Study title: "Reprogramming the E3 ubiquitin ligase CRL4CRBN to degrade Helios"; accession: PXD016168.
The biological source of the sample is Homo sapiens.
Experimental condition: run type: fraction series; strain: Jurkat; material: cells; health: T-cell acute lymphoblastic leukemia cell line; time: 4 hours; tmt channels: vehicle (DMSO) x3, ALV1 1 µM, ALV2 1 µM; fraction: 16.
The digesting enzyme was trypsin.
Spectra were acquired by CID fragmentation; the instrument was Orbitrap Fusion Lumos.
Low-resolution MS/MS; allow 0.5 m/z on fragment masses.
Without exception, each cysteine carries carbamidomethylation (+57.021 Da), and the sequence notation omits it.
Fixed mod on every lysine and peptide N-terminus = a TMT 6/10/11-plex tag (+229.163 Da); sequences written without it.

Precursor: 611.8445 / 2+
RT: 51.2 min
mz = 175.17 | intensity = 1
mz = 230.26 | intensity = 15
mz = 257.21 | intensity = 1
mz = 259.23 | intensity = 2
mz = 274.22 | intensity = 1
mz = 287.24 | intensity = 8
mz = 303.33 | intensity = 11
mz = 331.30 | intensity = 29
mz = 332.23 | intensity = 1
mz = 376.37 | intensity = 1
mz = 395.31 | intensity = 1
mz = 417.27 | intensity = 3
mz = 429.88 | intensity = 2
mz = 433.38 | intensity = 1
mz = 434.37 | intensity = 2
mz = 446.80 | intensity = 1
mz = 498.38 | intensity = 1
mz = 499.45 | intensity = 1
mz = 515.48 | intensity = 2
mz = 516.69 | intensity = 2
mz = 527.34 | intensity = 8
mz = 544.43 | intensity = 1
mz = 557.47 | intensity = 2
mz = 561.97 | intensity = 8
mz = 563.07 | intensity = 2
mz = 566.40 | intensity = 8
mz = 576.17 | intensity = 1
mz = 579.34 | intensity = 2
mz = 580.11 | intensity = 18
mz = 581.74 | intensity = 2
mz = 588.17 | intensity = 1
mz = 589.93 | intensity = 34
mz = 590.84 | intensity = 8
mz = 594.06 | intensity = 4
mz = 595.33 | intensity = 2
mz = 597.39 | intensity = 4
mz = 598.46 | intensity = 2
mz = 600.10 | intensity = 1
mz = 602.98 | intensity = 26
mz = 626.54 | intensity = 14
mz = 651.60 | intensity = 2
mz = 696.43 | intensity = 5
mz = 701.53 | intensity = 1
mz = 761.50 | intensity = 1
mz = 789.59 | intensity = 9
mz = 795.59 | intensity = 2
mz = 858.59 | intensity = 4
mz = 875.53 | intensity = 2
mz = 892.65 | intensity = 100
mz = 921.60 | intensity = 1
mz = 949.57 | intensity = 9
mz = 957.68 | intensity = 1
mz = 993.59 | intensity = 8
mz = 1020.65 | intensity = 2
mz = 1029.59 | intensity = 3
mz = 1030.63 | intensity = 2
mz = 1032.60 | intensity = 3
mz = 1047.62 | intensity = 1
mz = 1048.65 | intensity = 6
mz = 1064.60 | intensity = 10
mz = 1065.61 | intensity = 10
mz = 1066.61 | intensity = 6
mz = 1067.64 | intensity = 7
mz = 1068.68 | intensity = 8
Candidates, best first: {"TPVVYCVR": "99%"}
Modified residues: only the fixed ones
Chemical formula: C52[13C]4H92N13[15N]O14S
Precursor error: +0.1 ppm
Explained intensity: 52%
Cleavages seen: 7 of 7
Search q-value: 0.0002
Species: Homo sapiens
Precursor neutral mass: 1221.674 Da
Stretches of unproven order: none
What each peak is:
- 892.65: y(7)
- 331.30: b(1)
- 602.98: parent-H2O++
- 626.54: b(4)
- 303.33: a(1)
- 789.59: b(5)
- 949.57: b(6)
- 527.34: b(3)
- 1048.65: b(7)
- 696.43: y(5)
- 597.39: y(4)
- 417.27: y(3)-NH3
- 795.59: y(6)
- 598.46: y(4) 13C